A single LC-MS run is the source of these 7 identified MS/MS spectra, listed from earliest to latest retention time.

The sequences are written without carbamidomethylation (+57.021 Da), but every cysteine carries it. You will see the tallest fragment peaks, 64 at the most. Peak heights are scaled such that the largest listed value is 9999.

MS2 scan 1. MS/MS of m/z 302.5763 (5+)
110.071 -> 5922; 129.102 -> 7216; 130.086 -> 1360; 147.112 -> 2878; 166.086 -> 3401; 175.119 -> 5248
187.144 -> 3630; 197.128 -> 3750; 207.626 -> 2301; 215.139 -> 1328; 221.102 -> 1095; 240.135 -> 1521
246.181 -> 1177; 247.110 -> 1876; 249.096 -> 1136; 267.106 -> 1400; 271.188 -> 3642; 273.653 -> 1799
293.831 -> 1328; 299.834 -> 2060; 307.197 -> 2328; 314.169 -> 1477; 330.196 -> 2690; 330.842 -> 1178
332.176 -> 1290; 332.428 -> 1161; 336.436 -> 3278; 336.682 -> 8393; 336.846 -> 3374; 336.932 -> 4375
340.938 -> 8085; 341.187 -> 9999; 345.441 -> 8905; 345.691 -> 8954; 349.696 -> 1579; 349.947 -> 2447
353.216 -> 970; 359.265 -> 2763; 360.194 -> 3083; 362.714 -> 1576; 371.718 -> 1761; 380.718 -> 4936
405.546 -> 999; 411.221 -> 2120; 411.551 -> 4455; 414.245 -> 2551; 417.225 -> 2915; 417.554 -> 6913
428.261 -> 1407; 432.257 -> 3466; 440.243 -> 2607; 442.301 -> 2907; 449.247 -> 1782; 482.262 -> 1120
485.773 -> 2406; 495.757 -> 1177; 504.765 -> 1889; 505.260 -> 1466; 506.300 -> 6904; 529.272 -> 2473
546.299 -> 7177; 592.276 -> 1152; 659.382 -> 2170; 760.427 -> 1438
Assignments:
175.119,y1
432.257,y3
546.299,y4
273.653,y4++
659.382,y5
330.196,y5++
760.427,y6
380.718,y6++
449.247,y7++
299.834,y7+++
414.245,y3-H2O
207.626,y3-H2O++
529.272,y4-NH3
440.243,y7-H2O++
504.765,y8-H2O++
505.260,y8-NH3++
353.216,b3-NH3
417.225,b7-NH3++
110.071,immonium H
Match: LKQIEHTLNEKR
Confidence: high, 99%
Calculated monoisotopic mass: 1507.8471 Da
Explained intensity: 28%
Backbone bonds with an ion: 6 of 11

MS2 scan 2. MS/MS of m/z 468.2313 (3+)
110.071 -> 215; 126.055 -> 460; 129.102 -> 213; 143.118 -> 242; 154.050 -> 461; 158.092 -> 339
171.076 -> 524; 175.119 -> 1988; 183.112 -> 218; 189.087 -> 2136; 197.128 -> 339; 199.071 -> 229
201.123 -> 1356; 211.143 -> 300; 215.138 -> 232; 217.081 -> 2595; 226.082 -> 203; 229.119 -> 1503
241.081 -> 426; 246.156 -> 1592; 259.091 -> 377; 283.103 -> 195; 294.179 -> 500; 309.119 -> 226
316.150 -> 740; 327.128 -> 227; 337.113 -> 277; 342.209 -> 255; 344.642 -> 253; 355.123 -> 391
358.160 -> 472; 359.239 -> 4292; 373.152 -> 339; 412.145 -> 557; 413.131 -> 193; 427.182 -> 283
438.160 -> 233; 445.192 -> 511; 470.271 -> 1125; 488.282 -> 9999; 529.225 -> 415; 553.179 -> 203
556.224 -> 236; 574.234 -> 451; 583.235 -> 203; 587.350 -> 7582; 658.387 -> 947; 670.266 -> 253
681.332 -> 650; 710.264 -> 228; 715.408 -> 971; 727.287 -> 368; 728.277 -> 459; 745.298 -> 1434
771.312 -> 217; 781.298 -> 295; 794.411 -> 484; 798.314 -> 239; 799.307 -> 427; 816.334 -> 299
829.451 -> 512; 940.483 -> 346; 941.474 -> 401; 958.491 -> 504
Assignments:
175.119,y1
246.156,y2
359.239,y3
488.282,y4
587.350,y5
294.179,y5++
658.387,y6
715.408,y7
829.451,y8
958.491,y9
217.081,b2
316.150,b3
445.192,b4
574.234,b5
745.298,b7
816.334,b8
158.092,y1-NH3
342.209,y3-NH3
470.271,y4-H2O
940.483,y9-H2O
941.474,y9-NH3
199.071,b2-H2O
427.182,b4-H2O
556.224,b5-H2O
670.266,b6-H2O
727.287,b7-H2O
728.277,b7-NH3
799.307,b8-NH3
189.087,a2
201.123,internal-EV-CO
229.119,internal-EV
241.081,internal-EE-H2O
259.091,internal-EE
358.160,internal-EVE
Match: SEVEENGAVEIAR
Confidence: high, 99%
Calculated monoisotopic mass: 1401.6736 Da
Explained intensity: 83%
Backbone bonds with an ion: 11 of 12

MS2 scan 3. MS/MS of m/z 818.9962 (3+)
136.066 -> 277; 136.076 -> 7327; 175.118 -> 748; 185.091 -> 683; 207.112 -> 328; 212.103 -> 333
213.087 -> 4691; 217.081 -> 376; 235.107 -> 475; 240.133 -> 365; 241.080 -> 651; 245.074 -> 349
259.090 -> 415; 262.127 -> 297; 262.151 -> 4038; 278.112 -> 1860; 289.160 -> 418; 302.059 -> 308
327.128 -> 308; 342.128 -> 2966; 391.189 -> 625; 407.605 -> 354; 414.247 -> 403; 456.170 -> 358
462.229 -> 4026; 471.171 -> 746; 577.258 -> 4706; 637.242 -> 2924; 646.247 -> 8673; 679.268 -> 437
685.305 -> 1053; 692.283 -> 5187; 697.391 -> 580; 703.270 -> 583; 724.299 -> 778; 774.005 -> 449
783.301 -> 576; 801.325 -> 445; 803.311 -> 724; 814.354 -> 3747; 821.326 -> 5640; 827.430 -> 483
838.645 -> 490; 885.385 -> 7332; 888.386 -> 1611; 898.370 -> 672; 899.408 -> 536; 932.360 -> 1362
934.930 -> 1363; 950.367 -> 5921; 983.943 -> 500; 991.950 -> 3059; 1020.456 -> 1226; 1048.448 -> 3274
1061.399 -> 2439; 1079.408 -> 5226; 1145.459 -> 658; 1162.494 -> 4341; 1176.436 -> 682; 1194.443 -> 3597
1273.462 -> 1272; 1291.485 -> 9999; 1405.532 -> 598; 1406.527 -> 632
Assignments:
175.118,y1
262.151,y2
391.189,y3
462.229,y4
577.258,y5
692.283,y6
821.326,y7
950.367,y8
1079.408,y9
1194.443,y10
1291.485,y11
646.247,y11++
1405.532,y12
703.270,y12++
803.311,y7-H2O
932.360,y8-H2O
1061.399,y9-H2O
1176.436,y10-H2O
637.242,y11-H2O++
185.091,internal-PD-CO
207.112,internal-AY-CO
212.103,internal-NP
213.087,internal-PD
217.081,internal-ES
235.107,internal-AY
241.080,internal-EE-H2O
245.074,internal-DE
259.090,internal-EE
278.112,internal-YN
327.128,internal-NPD
342.128,internal-PDE
456.170,internal-NPDE
471.171,internal-PDEE
136.076,immonium Y
1406.527,y12 13C
Match: (ac)-RASVCAEAYNPDEEEDDAESR
Confidence: fairly high, 90%
Calculated monoisotopic mass: 2453.9877 Da
Explained intensity: 71%
Backbone bonds with an ion: 12 of 20

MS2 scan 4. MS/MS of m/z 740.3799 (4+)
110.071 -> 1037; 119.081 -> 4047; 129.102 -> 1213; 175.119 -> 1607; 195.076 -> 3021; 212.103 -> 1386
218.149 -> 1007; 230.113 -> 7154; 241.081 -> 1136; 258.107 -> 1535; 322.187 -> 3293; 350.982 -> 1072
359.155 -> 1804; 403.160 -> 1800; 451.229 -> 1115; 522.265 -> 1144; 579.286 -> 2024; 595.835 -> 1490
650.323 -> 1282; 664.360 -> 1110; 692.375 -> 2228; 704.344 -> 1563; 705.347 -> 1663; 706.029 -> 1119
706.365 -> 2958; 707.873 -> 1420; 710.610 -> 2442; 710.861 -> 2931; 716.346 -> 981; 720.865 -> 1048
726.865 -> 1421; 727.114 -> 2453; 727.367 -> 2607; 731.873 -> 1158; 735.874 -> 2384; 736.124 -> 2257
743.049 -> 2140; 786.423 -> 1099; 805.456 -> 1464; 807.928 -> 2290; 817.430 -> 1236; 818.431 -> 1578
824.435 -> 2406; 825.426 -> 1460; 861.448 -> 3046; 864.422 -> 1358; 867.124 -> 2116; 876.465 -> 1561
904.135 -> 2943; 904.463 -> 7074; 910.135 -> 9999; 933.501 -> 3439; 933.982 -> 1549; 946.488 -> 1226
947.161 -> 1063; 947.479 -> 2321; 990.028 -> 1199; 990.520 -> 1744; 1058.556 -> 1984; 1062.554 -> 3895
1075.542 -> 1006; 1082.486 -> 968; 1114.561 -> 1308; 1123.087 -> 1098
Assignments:
175.119,y1
322.187,y2
451.229,y3
579.286,y4
692.375,y5
805.456,y6
933.501,y7
1062.554,y8
595.835,y9++
664.360,y10++
707.873,y11++
807.928,y13++
876.465,y14++
990.028,y16++
1058.556,y17++
706.029,y17+++
786.423,y19+++
824.435,y20+++
867.124,y21+++
910.135,y22+++
230.113,b2
359.155,b3
212.103,b2-H2O
735.874,p-NH3++++
258.107,internal-QE
110.071,immonium H
706.365,y17+++ 13C
736.124,p-NH3++++ 13C
Match: TQEQNIQHLNHSLSHKEQLLQEFR via the M+1 peak
Confidence: fairly high, 90%
Calculated monoisotopic mass: 2956.4904 Da
Explained intensity: 50%
Backbone bonds with an ion: 19 of 23

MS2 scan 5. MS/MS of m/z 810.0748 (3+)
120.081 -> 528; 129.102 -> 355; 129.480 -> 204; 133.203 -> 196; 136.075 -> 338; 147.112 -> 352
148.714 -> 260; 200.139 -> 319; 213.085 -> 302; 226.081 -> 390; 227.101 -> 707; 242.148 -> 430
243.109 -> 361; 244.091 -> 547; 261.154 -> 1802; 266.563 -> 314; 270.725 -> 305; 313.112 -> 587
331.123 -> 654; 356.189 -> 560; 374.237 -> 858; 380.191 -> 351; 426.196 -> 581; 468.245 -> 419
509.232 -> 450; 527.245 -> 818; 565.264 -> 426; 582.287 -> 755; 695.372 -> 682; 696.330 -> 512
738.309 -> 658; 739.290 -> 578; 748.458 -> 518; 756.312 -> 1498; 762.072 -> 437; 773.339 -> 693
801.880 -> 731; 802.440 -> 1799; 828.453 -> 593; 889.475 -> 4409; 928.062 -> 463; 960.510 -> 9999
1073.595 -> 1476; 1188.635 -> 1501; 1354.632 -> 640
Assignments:
147.112,y1
261.154,y2
374.237,y3
802.440,y7
889.475,y8
960.510,y9
1073.595,y10
244.091,b2
331.123,b3
773.339,b7
1354.632,b12
129.102,y1-H2O
226.081,b2-H2O
313.112,b3-H2O
426.196,b4-H2O
527.245,b5-H2O
756.312,b7-NH3
227.101,internal-PE
242.148,internal-LQ
243.109,internal-QN
356.189,internal-LQN
468.245,internal-PELQ
582.287,internal-PELQN
695.372,internal-PELQNI
Match: ENSLTNNPELQNIASSNNLLNK via the M+1 peak
Confidence: fairly high, 90%
Calculated monoisotopic mass: 2426.2037 Da
Explained intensity: 76%
Backbone bonds with an ion: 10 of 21

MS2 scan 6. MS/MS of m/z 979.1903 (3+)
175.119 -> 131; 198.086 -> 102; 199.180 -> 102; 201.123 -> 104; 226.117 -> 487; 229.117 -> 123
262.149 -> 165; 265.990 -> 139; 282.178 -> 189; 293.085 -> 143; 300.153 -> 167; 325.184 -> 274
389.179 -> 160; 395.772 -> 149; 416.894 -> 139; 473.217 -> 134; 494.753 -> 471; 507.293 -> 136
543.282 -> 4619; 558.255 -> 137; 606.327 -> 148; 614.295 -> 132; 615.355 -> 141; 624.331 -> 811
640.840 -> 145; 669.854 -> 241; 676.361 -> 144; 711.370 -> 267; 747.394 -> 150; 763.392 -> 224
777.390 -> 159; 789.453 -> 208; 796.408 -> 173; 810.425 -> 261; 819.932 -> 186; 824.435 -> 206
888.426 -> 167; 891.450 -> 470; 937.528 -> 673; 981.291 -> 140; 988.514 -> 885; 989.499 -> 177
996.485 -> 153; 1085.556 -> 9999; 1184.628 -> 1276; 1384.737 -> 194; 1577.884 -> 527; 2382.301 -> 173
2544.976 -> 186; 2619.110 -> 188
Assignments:
175.119,y1
262.149,y2
676.361,y6
763.392,y7
891.450,y9
988.514,y10
494.753,y10++
1085.556,y11
543.282,y11++
1184.628,y12
1384.737,y14
229.117,b2
300.153,b3
624.331,b6
711.370,b7
824.435,b8
937.528,b9
640.840,y13-NH3++
606.327,b6-H2O
201.123,a2
226.117,internal-PQ
325.184,internal-PQV
Match: EVAPQVSLLTQGGAAQSLVPPGASLATESR via the M+1 peak
Confidence: fairly high, 90%
Calculated monoisotopic mass: 2933.5458 Da
Explained intensity: 82%
Backbone bonds with an ion: 15 of 29

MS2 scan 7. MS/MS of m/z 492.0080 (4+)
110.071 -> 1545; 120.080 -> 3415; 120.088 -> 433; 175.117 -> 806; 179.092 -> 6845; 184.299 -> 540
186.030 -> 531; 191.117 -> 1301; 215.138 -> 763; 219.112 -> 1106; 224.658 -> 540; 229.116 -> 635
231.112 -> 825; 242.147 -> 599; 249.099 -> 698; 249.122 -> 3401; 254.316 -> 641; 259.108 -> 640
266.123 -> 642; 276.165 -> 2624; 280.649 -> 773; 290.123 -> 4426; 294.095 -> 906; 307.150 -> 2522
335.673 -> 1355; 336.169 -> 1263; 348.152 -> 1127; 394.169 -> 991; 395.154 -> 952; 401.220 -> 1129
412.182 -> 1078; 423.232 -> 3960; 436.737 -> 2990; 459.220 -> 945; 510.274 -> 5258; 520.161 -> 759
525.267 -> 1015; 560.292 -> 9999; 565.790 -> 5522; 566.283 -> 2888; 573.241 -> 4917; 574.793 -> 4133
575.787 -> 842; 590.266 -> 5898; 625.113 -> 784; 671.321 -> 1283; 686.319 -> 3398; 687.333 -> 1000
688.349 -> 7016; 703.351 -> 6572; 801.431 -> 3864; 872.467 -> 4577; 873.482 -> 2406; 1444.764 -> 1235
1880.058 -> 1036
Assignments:
175.117,y1
276.165,y2
423.232,y3
560.292,y4
280.649,y4++
688.349,y5
801.431,y6
401.220,y6++
872.467,y7
436.737,y7++
510.274,y8++
574.793,y9++
703.351,b12++
671.321,y5-NH3
335.673,y5-H2O++
336.169,y5-NH3++
565.790,y9-H2O++
566.283,y9-NH3++
290.123,b2-H2O
573.241,b5-H2O
686.319,b6-H2O
191.117,internal-FA-CO
219.112,internal-FA
229.116,internal-DL
231.112,internal-FT-H2O
242.147,internal-LQ
249.122,internal-FT
266.123,internal-QH
348.152,internal-EFA
412.182,internal-QPAD
110.071,immonium H
120.080,immonium F
Match: (ac)-HQPADLLEFALQHFTR
Confidence: fairly high, 90%
Calculated monoisotopic mass: 1963.9904 Da
Explained intensity: 74%
Backbone bonds with an ion: 9 of 15

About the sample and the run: The sample material stems from Homo sapiens. enzyme=trypsin. Peptides were fragmented with HCD.